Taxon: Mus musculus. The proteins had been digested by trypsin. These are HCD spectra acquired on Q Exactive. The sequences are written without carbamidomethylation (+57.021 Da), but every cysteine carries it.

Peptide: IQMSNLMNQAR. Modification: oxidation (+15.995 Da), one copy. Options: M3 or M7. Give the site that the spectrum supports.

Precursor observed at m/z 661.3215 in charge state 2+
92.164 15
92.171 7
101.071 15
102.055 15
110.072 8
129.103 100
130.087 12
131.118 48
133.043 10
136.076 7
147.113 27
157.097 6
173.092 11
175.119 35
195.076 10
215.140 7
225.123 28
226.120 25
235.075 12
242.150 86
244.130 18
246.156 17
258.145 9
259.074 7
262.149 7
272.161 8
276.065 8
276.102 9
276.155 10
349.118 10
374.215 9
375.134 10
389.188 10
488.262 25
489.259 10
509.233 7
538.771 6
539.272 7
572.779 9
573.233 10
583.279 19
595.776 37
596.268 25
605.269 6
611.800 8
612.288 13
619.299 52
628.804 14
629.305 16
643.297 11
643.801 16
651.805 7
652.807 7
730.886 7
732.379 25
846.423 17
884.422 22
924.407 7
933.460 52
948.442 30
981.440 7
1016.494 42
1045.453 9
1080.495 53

The modification is located at M3, i.e. IQM[Oxidation]SNLMNQAR. M3 fits y5 at 619.299, y6 at 732.379 and y8 at 933.460; the alternative, M7, fails to.

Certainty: 99%
Marked peaks:
175.119,y1
246.156,y2
374.215,y3
488.262,y4
619.299,y5
732.379,y6
846.423,y7
933.460,y8
1080.495,y9
242.150,b2
389.188,b3
1016.494,y9-64
595.776,y10-18^2+
596.268,y10-17^2+
225.123,b2-17
573.233,b5-17
652.807,precursor-17^2+
235.075,internal M[Oxidation]S
276.102,internal QM[Oxidation]
349.118,internal M[Oxidation]SN
101.071,imm Q